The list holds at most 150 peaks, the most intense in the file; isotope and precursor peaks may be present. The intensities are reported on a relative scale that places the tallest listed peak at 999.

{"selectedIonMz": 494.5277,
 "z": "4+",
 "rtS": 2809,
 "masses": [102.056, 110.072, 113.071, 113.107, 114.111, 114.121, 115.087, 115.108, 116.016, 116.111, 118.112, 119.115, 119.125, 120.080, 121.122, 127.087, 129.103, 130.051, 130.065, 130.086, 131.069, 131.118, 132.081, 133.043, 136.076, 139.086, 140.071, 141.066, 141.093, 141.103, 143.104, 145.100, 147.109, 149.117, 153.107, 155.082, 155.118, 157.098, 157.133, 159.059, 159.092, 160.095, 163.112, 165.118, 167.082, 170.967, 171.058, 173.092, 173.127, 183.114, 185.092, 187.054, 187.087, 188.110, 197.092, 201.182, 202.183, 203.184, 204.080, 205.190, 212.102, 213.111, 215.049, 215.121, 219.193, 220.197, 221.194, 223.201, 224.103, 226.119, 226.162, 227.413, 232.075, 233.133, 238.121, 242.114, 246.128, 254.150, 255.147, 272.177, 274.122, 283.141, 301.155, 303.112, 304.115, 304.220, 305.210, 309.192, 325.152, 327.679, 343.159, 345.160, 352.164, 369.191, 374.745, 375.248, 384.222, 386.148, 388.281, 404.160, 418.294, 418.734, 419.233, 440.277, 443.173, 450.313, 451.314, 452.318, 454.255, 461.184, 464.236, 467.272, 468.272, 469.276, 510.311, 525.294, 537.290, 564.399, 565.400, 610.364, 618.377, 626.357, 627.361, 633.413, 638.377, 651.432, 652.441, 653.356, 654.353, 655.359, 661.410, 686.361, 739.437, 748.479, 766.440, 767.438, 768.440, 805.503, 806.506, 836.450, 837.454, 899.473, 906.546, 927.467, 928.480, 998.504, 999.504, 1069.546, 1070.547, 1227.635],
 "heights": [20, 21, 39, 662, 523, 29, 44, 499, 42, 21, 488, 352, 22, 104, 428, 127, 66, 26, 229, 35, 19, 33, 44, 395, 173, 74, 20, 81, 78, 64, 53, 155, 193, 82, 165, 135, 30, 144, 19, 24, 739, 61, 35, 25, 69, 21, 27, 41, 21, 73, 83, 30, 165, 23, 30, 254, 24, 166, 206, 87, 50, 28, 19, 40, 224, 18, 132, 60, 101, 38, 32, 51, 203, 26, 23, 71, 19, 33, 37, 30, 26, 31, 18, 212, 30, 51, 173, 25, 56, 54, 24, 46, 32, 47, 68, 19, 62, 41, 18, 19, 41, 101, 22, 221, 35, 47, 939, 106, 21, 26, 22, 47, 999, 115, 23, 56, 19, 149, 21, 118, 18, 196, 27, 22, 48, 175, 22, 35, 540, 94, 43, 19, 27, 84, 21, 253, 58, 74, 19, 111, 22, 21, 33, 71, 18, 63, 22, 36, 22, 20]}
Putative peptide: [iTRAQ8plex]-YWLC[Carbamidomethyl]AATGPSIK[iTRAQ8plex] (99%)
PTMs: an iTRAQ 8-plex tag on the N-terminus, carbamidomethylation on C4 and an iTRAQ 8-plex tag on K12 | Formula: C77[13C]14H143N21[15N]2O23S | Error: -2.1 ppm | Share of listed intensity explained: 68% | Neutral mass: 1974.082 Da | Order not shown by the fragments: none
Peaks accounted for: b1+ = 468.272; y1+ = 451.314; W immonium = 159.092; reporter ion = 113.107; b2+ = 654.353; reporter ion = 114.111; reporter ion = 115.108; reporter ion = 118.112; reporter ion = 121.122; C(cam) immonium = 133.043; reporter ion = 119.115; b3+ = 767.438; a1+ = 440.277; internal C[Carbamidomethyl]AA = 303.112; internal C[Carbamidomethyl]A-CO = 204.080; internal C[Carbamidomethyl]A = 232.075; a2+ = 626.357; y3+ = 651.432; cleaved tag = 305.210; Y immonium = 136.076; y2+ = 564.399; internal PS-CO = 157.098; internal GP = 155.082; internal GP-CO = 127.087; b1+ isotope = 469.276; y1+ isotope = 452.318; internal GPS-H2O = 224.103; b2+ isotope = 655.359; y4+ = 748.479; internal PS = 185.092; y5+ = 805.503; internal GPS = 242.114; b4+ = 927.467; internal PS-H2O = 167.082; y4++ = 374.745; b5+ = 998.504; W immonium isotope = 160.095; b3+ isotope = 768.440; internal LC[Carbamidomethyl]A = 345.160; internal AT = 173.092; b6+ = 1069.546; y6+ = 906.546; y1++ = 226.162; internal C[Carbamidomethyl]AA isotope = 304.115; reporter ion = 114.121; a2+ isotope = 627.361; a3+ = 739.437; internal LC[Carbamidomethyl] = 274.122; internal TGPS = 343.159; b5+ isotope = 999.504; y3+ isotope = 652.441; y3-H2O+ = 633.413; b6+ isotope = 1070.547; a4+ = 899.473; reporter ion = 116.111; y2+ isotope = 565.400; internal C[Carbamidomethyl]AAT = 404.160; internal LC[Carbamidomethyl]-CO = 246.128; y5+ isotope = 806.506; y4++ isotope = 375.248

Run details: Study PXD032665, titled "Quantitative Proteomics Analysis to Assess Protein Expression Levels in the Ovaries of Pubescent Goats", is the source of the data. Sample from Capra hircus. Experimental condition: strain: Anhui white goat; material: ovary; itraq mix: prepubertal and pubertal ovaries. For digestion, trypsin was used. The instrument was Q Exactive HF.